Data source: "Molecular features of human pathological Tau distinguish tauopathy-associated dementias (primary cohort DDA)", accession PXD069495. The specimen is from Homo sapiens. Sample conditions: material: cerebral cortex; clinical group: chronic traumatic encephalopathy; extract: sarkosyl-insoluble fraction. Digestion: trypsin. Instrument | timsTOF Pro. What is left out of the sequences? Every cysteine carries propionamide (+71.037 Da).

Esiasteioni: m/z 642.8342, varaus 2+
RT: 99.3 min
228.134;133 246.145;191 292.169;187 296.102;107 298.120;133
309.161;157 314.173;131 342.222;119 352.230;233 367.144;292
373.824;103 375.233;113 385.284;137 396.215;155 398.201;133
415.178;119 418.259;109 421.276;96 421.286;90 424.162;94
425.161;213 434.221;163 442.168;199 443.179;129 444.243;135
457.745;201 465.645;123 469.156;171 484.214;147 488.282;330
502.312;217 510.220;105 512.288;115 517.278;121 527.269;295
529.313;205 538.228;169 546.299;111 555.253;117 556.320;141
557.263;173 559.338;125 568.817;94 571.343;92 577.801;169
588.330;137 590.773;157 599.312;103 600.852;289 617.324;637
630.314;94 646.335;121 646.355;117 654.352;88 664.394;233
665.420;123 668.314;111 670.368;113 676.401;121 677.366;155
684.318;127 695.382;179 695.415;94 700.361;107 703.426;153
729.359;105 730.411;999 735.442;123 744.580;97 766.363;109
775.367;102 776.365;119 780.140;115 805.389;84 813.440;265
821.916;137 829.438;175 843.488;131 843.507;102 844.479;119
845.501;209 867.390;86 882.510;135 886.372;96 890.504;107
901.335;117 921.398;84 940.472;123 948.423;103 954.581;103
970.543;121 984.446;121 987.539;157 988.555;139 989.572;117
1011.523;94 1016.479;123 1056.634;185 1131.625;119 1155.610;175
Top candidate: (-18.01)-EWSGLLEELAR
Match probability: 65%
Could also be: something else 35%
Ion assignments: y4 = 488.282, y5 = 617.324, y5++ = 309.161, y6 = 730.411, y7 = 843.488, y9 = 987.539, b2 = 298.120, b4 = 442.168, b5 = 555.253, y5-H2O = 599.312, y8-H2O = 882.510, y10-H2O = 1155.610, b3-H2O = 367.144, b4-H2O = 424.162